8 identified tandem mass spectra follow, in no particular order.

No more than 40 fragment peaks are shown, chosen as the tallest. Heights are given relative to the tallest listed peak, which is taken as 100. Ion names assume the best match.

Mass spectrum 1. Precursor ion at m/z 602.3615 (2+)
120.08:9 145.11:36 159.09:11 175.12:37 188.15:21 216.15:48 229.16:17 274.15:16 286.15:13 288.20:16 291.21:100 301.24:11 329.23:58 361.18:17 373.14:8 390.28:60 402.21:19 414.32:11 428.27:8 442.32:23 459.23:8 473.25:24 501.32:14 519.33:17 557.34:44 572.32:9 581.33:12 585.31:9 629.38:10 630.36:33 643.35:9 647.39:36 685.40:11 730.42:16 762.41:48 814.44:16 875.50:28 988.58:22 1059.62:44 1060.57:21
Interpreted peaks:
  291.21 y1
  390.28 y2
  519.33 y3
  647.39 y4
  762.41 y5
  875.50 y6
  988.58 y7
  216.15 b1
  329.23 b2
  442.32 b3
  557.34 b4
  685.40 b5
  814.44 b6
  501.32 y3-H2O
  629.38 y4-H2O
  630.36 y4-NH3
  188.15 a1
  301.24 a2
  414.32 a3
  373.14 int. DQE
  145.11 whole tag
Likeliest peptide: (itraq4)-ALIDQEVK(itraq4)
Reliability: 0.99
Molecular formula: C48[13C]6H94N12[15N]2O16 | Explained intensity: 67% | Neutral mass: 1202.708 Da

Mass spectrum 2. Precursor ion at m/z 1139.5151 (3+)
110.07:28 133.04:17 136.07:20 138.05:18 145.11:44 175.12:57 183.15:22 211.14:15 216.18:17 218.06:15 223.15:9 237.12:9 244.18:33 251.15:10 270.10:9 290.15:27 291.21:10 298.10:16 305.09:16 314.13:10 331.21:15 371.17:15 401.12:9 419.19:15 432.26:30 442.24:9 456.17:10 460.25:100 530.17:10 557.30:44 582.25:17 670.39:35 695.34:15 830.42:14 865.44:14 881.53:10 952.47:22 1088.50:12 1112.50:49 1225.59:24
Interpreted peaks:
  175.12 y1
  290.15 y2
  419.19 y3
  582.25 y4
  695.34 y5
  865.44 y7
  952.47 y8
  1112.50 y9
  1225.59 y10
  244.18 b1
  331.21 b2
  460.25 b3
  557.30 b4
  670.39 b5
  830.42 b6
  442.24 b3-H2O
  216.18 a1
  432.26 a3
  183.15 int. PI-CO
  211.14 int. PI
  218.06 int. C(cam)G
  223.15 int. HL-CO
  251.15 int. HL
  270.10 int. C(cam)H-CO
  298.10 int. C(cam)H
  305.09 int. C(cam)GS
  314.13 int. SEP
  371.17 int. PIC(cam)
  110.07 Imm-H
  133.04 Imm-C(cam)
  136.07 Imm-Y
  145.11 whole tag
Likeliest peptide: (itraq4)-VSEPIC(cam)GSNQVTYEGEC(cam)HLC(cam)SGILYEDR
Reliability: 0.99
Molecular formula: C140[13C]3H222N39[15N]O51S3 | Explained intensity: 90% | Neutral mass: 3415.523 Da

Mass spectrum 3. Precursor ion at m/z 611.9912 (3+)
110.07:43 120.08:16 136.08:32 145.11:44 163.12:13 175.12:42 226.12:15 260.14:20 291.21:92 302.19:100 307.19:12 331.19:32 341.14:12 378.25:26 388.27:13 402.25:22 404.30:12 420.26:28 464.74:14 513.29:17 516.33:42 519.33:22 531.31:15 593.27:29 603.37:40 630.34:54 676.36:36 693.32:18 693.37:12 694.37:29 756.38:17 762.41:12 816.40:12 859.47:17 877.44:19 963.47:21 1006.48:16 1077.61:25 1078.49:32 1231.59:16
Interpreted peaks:
  175.12 y1
  693.32 y5
  877.44 y7
  1006.48 y8
  1231.59 y10
  603.37 b3
  302.19 b3(2+)
  341.14 int. DPQ
  145.11 whole tag
Likeliest peptide: (itraq4)-K(itraq4)ADPQEAINC(cam)LMR
Reliability: 0.90
Molecular formula: C71[13C]6H132N22[15N]2O23S2 | Explained intensity: 28% | Neutral mass: 1832.952 Da

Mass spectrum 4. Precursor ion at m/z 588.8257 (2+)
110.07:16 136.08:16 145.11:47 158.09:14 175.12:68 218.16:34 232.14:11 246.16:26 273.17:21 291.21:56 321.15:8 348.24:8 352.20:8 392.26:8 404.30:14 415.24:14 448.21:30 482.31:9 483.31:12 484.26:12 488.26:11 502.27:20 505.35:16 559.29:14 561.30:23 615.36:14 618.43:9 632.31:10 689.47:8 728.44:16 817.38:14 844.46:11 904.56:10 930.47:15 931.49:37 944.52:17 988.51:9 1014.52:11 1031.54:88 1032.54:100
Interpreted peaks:
  175.12 y1
  844.46 y10
  931.49 y11
  246.16 b1
  632.31 b7
  158.09 y1-NH3
  218.16 a1
  145.11 whole tag
Likeliest peptide: (itraq4)-TSGGAGGLGSLR
Reliability: 0.90
Molecular formula: C45[13C]3H85N16[15N]O17 | Explained intensity: 28% | Neutral mass: 1175.637 Da

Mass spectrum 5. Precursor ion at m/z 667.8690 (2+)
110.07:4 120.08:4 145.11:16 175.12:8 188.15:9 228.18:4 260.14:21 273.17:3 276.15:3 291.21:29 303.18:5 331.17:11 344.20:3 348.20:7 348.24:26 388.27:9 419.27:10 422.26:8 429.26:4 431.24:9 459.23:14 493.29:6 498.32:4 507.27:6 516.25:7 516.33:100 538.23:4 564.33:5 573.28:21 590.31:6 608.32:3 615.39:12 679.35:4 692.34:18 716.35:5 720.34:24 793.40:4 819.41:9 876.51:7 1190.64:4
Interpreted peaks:
  291.21 y1
  348.24 y2
  419.27 y3
  516.33 y4
  615.39 y5
  876.51 y8
  260.14 b1
  331.17 b2
  459.23 b3
  516.25 b4
  573.28 b5
  720.34 b6
  819.41 b7
  498.32 y4-H2O
  303.18 a2
  431.24 a3
  692.34 a6
  120.08 Imm-F
  145.11 whole tag
Likeliest peptide: (itraq4)-DAQGGFVPAGK(itraq4)
Reliability: 0.99
Molecular formula: C54[13C]6H95N15[15N]2O17 | Explained intensity: 76% | Neutral mass: 1333.723 Da

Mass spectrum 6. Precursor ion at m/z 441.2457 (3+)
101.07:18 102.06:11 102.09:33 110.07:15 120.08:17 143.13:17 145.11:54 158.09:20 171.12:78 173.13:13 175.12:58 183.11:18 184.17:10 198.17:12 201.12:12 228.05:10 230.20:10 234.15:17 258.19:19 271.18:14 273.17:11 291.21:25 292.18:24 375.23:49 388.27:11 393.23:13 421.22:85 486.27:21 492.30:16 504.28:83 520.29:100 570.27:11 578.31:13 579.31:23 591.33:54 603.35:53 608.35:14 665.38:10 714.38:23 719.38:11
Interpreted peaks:
  175.12 y1
  375.23 y3
  504.28 y4
  603.35 y5
  292.18 b1
  421.22 b2
  520.29 b3
  591.33 b4
  719.38 b5
  158.09 y1-NH3
  271.18 y2-NH3
  486.27 y4-H2O
  714.38 y6-NH3
  393.23 a2
  492.30 a3
  173.13 int. SL-CO
  183.11 int. SL-H2O
  201.12 int. SL
  101.07 Imm-Q
  102.06 Imm-E
  120.08 Imm-F
  145.11 whole tag
Likeliest peptide: (itraq4)-FEVAQVESLR
Reliability: 0.99
Molecular formula: C56[13C]3H96N15[15N]O18 | Explained intensity: 69% | Neutral mass: 1320.715 Da

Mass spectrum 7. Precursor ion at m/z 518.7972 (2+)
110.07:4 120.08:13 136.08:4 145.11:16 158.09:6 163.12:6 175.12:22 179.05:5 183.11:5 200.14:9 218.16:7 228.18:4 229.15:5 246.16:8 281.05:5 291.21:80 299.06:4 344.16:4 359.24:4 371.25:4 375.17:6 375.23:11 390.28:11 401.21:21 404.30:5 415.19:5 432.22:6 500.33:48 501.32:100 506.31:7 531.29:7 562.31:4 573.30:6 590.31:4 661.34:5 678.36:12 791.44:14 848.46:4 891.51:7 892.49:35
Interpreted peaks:
  175.12 y1
  432.22 y4
  531.29 y5
  678.36 y6
  791.44 y7
  246.16 b1
  359.24 b2
  506.31 b3
  158.09 y1-NH3
  344.16 y3-NH3
  415.19 y4-NH3
  218.16 a1
  120.08 Imm-F
  145.11 whole tag
Likeliest peptide: (itraq4)-TLFVAGER
Reliability: 0.99
Molecular formula: C44[13C]3H77N12[15N]O13 | Explained intensity: 24% | Neutral mass: 1035.580 Da

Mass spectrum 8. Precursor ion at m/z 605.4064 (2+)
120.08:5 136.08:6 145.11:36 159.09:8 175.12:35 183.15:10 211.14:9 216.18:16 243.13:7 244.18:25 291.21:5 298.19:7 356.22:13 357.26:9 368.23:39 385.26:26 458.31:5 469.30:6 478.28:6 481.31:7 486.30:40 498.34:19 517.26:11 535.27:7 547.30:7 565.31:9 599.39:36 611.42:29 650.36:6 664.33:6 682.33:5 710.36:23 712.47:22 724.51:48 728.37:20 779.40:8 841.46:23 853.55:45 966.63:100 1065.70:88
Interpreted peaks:
  175.12 y1
  385.26 y3
  498.34 y4
  611.42 y5
  724.51 y6
  853.55 y7
  966.63 y8
  244.18 b1
  357.26 b2
  486.30 b3
  599.39 b4
  712.47 b5
  368.23 y3-NH3
  481.31 y4-NH3
  216.18 a1
  458.31 a3
  183.15 int. LP-CO
  211.14 int. LP
  243.13 int. LE
  356.22 int. LEL
  469.30 int. LELL
  145.11 whole tag
Likeliest peptide: (itraq4)-VLELLLPIR
Reliability: 0.99
Molecular formula: C55[13C]3H104N13[15N]O13 | Explained intensity: 70% | Neutral mass: 1208.798 Da

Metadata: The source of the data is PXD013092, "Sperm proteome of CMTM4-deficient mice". In terms of species, the sample is from Mus musculus. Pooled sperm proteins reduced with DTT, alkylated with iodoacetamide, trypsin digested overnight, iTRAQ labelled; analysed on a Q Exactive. Recorded for this sample: material: sperm; itraq mix: Cmtm4 knockout and wild type. The digesting enzyme was trypsin. The peptides were measured on Q Exactive.